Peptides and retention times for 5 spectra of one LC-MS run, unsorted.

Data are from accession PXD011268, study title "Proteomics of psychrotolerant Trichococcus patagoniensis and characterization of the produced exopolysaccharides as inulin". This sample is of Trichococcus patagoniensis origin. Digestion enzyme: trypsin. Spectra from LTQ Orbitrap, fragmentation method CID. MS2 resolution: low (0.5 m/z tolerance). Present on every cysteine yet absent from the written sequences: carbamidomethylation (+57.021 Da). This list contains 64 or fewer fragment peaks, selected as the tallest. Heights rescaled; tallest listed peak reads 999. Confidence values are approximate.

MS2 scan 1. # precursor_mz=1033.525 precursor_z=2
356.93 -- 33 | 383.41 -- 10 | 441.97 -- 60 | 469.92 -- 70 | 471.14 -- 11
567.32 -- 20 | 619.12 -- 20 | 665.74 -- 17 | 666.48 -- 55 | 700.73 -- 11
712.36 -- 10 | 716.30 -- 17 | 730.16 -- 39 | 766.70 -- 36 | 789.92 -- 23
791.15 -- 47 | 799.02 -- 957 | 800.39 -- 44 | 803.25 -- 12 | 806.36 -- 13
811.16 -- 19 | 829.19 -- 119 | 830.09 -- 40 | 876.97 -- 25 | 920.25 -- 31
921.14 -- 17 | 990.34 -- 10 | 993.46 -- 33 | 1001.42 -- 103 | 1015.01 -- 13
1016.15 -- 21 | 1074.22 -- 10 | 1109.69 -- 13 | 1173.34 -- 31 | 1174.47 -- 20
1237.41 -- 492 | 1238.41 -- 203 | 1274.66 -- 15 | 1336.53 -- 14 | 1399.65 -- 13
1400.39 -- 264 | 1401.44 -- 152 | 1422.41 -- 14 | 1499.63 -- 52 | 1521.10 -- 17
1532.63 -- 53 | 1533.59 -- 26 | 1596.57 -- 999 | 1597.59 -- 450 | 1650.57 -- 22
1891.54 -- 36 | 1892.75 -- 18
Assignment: ILSGVPVYPM(ox)SDM(ox)VEQLR
Estimated confidence: 99%
Peak assignments: 441.97 (a5) | 469.92 (b5) | 567.32 (b6) | 619.12 (y10 2+) | 666.48 (b7) | 789.92 (y13-H2O 2+) | 791.15 (y6) | 799.02 (y13 2+) | 829.19 (b8) | 830.09 (b8 13C) | 876.97 (y15 2+) | 920.25 (y16 2+) | 993.46 (y8) | 1237.41 (y10) | 1238.41 (y10 13C) | 1400.39 (y11) | 1401.44 (y11 13C) | 1422.41 (b13) | 1499.63 (y12) | 1596.57 (y13) | 1597.59 (y13 13C) | 1650.57 (b15) | 1891.54 (b17)
tR = 33.7 min

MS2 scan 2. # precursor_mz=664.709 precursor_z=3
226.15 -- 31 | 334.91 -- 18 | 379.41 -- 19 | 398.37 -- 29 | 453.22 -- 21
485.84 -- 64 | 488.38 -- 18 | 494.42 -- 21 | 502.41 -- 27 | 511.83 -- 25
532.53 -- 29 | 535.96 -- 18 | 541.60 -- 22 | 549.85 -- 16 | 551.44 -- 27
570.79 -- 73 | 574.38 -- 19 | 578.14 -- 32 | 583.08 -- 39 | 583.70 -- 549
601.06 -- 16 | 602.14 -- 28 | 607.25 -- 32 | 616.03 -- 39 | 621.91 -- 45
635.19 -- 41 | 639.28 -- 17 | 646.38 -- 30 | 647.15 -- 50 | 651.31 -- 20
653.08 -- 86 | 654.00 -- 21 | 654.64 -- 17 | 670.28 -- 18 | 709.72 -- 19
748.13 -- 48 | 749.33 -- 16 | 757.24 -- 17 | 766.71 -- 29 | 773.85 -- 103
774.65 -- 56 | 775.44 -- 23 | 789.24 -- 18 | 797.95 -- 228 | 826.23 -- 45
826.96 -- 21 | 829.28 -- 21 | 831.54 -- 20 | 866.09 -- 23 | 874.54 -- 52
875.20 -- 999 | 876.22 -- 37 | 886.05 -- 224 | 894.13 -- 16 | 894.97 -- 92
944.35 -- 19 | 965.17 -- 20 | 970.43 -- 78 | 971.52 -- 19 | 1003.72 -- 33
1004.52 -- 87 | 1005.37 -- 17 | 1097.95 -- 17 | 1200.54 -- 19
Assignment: ENPGPSALKQPVSILKEGK
Estimated confidence: 99%
Peak assignments: 485.84 (y9 2+) | 511.83 (b10 2+) | 583.70 (y17 3+) | 635.19 (b7-H2O) | 653.08 (b7) | 654.00 (b7 13C) | 797.95 (y15 2+) | 875.20 (y17 2+) | 886.05 (b17-H2O 2+) | 894.97 (b17 2+) | 970.43 (y9) | 971.52 (y9 13C) | 1004.52 (b10-H2O) | 1005.37 (b10-H2O 13C)
tR = 26.7 min

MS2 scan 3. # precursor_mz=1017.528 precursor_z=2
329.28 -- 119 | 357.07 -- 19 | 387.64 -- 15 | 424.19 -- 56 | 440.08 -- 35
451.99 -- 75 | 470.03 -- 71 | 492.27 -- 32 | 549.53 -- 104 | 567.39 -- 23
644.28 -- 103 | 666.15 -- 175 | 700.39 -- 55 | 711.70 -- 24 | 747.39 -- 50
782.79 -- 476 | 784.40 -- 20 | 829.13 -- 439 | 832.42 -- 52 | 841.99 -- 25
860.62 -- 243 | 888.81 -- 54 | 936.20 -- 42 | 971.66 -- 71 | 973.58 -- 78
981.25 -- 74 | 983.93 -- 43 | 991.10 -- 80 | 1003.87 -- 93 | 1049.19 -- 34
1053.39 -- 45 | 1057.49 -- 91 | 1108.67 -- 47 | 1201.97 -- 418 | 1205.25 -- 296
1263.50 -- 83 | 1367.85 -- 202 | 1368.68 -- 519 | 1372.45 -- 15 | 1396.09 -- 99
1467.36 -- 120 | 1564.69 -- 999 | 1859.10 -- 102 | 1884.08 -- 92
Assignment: ILSGVPVYPMSDMVEQLR
Estimated confidence: 99%
Peak assignments: 451.99 (b5-H2O) | 470.03 (b5) | 644.28 (y5) | 666.15 (b7) | 782.79 (y13 2+) | 829.13 (b8) | 832.42 (y14 2+) | 860.62 (y15 2+) | 1057.49 (b10) | 1205.25 (y10) | 1368.68 (y11) | 1372.45 (b13-H2O) | 1467.36 (y12) | 1564.69 (y13)
tR = 47.6 min

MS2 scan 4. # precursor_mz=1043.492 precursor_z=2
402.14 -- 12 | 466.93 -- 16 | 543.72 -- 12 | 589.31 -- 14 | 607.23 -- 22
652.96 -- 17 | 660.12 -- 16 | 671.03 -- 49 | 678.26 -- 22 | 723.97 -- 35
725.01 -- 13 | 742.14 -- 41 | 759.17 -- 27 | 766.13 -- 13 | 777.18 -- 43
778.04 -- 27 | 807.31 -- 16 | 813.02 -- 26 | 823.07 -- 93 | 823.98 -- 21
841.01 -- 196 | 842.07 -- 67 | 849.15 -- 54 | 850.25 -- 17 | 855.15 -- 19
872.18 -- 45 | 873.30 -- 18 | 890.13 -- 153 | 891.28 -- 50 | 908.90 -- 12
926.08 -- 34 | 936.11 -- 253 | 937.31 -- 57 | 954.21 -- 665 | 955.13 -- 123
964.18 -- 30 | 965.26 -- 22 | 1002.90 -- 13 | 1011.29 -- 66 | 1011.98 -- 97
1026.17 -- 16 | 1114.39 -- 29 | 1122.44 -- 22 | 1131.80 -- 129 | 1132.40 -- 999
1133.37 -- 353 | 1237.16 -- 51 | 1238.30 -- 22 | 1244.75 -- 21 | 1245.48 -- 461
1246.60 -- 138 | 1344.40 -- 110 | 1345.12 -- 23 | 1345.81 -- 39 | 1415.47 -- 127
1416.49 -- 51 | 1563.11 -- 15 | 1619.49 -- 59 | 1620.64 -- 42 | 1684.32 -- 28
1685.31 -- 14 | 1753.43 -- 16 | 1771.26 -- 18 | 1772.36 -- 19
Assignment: M(ox)M(ox)GDGFAVIPADGNIYSPAK
Estimated confidence: 99%
Peak assignments: 652.96 (b6-H2O) | 671.03 (b6) | 678.26 (y6) | 723.97 (b7-H2O) | 725.01 (b7-H2O 13C) | 742.14 (b7) | 813.02 (a8) | 823.07 (b8-H2O) | 823.98 (b8-H2O 13C) | 841.01 (b8) | 842.07 (b8 13C) | 849.15 (y8) | 850.25 (y8 13C) | 926.08 (a9) | 936.11 (b9-H2O) | 937.31 (b9-H2O 13C) | 954.21 (b9) | 955.13 (b9 13C) | 964.18 (y9) | 965.26 (y9 13C) | 1114.39 (y11-H2O) | 1122.44 (b11) | 1132.40 (y11) | 1133.37 (y11 13C) | 1237.16 (b12) | 1238.30 (b12 13C) | 1245.48 (y12) | 1246.60 (y12 13C) | 1344.40 (y13) | 1415.47 (y14) | 1416.49 (y14 13C) | 1619.49 (y16) | 1620.64 (y16 13C) | 1684.32 (b16) | 1685.31 (b16 13C)
tR = 35.2 min

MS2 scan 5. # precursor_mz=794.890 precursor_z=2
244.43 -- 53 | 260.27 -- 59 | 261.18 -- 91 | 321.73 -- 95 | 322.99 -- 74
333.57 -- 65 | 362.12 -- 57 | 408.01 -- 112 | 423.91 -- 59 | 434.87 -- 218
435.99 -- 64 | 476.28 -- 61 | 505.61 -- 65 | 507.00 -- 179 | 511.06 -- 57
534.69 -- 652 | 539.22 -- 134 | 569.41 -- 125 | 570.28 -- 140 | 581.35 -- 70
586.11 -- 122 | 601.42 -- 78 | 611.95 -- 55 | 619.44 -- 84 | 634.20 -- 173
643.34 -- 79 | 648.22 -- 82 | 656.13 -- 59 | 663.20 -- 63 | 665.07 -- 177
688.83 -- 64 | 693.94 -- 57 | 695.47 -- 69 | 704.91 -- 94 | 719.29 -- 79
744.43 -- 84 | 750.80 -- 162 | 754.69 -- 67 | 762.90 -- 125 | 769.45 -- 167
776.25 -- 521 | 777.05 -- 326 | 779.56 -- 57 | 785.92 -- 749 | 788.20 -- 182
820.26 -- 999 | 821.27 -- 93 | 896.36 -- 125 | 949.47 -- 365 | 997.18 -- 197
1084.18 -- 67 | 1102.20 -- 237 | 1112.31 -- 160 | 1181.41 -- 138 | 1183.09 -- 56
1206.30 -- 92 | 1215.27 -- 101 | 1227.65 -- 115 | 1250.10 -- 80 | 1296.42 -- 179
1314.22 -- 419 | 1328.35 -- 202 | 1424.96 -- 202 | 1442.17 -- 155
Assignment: LFTDYEWM(ox)LVQK
Estimated confidence: 99%
Peak assignments: 261.18 (b2) | 362.12 (b3) | 611.95 (a5) | 634.20 (y5) | 665.07 (y10 2+) | 785.92 (parent-H2O 2+) | 820.26 (y6) | 821.27 (y6 13C) | 949.47 (y7) | 1084.18 (b8-H2O) | 1102.20 (b8) | 1112.31 (y8) | 1215.27 (b9) | 1296.42 (b10-H2O) | 1314.22 (b10) | 1328.35 (y10)
tR = 41.8 min